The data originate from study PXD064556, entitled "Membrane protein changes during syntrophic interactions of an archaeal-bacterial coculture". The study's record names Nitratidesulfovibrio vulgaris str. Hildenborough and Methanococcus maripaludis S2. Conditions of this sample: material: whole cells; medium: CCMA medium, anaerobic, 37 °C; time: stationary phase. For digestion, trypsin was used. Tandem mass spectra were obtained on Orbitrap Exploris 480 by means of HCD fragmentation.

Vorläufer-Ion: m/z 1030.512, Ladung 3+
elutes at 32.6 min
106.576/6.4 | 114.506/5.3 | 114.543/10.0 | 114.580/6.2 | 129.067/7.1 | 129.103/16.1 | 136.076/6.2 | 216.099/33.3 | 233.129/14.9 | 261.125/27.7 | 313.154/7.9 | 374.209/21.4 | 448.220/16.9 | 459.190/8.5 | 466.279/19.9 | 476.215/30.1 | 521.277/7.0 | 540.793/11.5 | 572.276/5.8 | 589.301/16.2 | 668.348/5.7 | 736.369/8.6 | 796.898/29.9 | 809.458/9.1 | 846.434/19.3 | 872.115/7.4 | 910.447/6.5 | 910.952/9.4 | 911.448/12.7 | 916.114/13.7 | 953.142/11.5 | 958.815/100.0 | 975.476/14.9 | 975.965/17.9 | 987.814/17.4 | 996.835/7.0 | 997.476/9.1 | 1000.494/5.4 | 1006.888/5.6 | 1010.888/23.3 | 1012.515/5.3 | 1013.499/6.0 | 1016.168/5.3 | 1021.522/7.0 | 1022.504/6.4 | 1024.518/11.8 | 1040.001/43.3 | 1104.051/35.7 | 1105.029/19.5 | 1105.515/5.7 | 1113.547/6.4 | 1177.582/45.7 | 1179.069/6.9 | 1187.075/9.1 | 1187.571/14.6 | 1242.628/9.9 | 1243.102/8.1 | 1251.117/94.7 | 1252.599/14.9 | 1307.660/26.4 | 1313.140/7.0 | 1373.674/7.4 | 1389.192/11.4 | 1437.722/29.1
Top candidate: TNPYIFFKEEEVPGGWDRDITEYRK
Match confidence: 99%
PTMs: none
Formula: C142H205N35O43
Monoisotopic mass: 3088.4931 Da
Explained intensity: 74%
Cleavages seen: 15 of 24
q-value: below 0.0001
Protein: Sulfite reductase, dissimilatory-type subunit alpha (dsvA, P45574)
Residues: 409-433
Organism: Nitratidesulfovibrio vulgaris
Residues whose order the peaks leave open: P13-D17, R18-D19, I20-E22, Y23-K25
Peaks accounted for: {"129.103": "y1-H2O", "136.076": "immonium Y", "216.099": "b2", "233.129": "internal-PY-CO", "261.125": "internal-PY", "313.154": "b3", "374.209": "internal-PYI", "448.220": "a4", "459.190": "b4-NH3", "466.279": "y3", "476.215": "b4", "521.277": "internal-PYIF", "540.793": "y8²⁺", "572.276": "b5-NH3", "589.301": "b5", "668.348": "internal-PYIFF", "736.369": "b6", "796.898": "y13²⁺", "809.458": "y6", "846.434": "y14²⁺", "910.952": "y15²⁺", "911.448": "y15²⁺+i", "958.815": "y23³⁺", "975.476": "y16²⁺", "996.835": "y24³⁺", "1024.518": "prec-H2O³⁺", "1040.001": "y17²⁺", "1104.051": "y18²⁺", "1177.582": "y19²⁺", "1251.117": "y20²⁺", "1252.599": "b10-NH3", "1307.660": "y21²⁺", "1389.192": "y22²⁺", "1437.722": "y23²⁺"}